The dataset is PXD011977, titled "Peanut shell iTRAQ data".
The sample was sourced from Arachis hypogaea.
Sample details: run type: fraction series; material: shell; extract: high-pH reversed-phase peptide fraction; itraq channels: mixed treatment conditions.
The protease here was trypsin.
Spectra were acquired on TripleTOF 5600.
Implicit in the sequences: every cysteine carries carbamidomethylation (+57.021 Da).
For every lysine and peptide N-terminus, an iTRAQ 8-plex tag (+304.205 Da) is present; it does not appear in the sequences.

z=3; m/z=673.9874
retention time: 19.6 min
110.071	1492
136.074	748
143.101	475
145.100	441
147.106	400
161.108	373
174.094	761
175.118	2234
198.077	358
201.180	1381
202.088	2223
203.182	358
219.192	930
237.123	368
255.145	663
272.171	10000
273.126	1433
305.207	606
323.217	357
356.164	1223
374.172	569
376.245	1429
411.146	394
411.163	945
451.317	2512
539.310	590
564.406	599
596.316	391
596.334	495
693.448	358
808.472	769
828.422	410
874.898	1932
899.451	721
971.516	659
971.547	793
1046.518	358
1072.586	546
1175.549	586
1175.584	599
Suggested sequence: AYGMTAFEYHGTDPR - 99%
Mods: only the fixed ones | Formula: C83[13C]7H130N23[15N]O27S | Calculated mass: 2018.9463 Da | Precursor mass error: -2.9 ppm | Cleavages seen: 9 of 14 | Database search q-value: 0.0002 | Residues the ladder does not order: M4-T5, Y9-D13
Fragment assignments:
110.071  H immonium
136.074  Y immonium
175.118  y1+
255.145  y2-NH3+
272.171  y2+
376.245  b1+
411.163  HGTD internal
539.310  b2+
596.334  b3+
828.422  b5+
874.898  b13++
899.451  b6+
1046.518  b7+
1175.584  b8+